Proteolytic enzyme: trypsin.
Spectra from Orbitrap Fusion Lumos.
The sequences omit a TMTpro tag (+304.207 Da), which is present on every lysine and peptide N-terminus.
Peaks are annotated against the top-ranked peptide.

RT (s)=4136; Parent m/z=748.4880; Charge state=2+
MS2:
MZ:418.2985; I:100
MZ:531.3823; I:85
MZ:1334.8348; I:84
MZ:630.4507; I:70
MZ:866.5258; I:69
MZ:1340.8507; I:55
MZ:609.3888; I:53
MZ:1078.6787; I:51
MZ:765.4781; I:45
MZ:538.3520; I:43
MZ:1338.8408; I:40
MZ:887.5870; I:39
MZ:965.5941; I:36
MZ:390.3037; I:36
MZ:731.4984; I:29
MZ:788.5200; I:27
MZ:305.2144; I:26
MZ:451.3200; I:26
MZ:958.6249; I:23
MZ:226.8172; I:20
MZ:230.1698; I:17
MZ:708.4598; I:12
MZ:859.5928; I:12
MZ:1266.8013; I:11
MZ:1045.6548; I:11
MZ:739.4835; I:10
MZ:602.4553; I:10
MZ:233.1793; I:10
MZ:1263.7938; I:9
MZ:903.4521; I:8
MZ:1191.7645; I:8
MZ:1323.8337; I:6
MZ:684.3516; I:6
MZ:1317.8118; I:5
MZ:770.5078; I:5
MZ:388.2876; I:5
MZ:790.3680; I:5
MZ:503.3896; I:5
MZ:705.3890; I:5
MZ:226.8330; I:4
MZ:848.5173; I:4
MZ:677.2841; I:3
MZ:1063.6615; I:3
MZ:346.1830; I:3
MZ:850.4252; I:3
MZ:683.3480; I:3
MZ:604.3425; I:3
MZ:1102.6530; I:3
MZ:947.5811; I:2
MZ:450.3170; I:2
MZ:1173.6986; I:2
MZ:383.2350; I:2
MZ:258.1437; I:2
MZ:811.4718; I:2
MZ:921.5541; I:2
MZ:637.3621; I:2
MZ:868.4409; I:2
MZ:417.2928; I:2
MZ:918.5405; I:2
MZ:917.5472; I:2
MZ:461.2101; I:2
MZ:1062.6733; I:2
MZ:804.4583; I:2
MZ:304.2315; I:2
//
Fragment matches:
y1: 451.3200
y2: 538.3520
y3: 609.3888
y4: 708.4598
y5: 765.4781
y6: 866.5258
y7: 965.5941
y8: 1078.6787
b1: 418.2985
b2: 531.3823
b3: 630.4507
b4: 731.4984
b5: 788.5200
b6: 887.5870
b7: 958.6249
b8: 1045.6548
y6-H2O: 848.5173
y7-H2O: 947.5811
b5-H2O: 770.5078
a1: 390.3037
a2: 503.3896
a3: 602.4553
a6: 859.5928
p-H2O++: 739.4835
int. VTG: 258.1437
cleaved tag: 305.2144
Sequence: ILVTGVASK 99%
Elemental formula: C56[13C]14H124N12[15N]4O18
Matched intensity: 71%
Bond coverage: 8 of 8
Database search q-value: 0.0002
Precursor neutral mass: 1494.961 Da
Order not shown by the fragments: none
Probable co-eluting peptide: YSEPSFNNVIITDDNGR [z=3] - y3 346.1830, y4 461.2101, y6 677.2841, b3 684.3516, y7 790.3680, b5 868.4409, y8 903.4521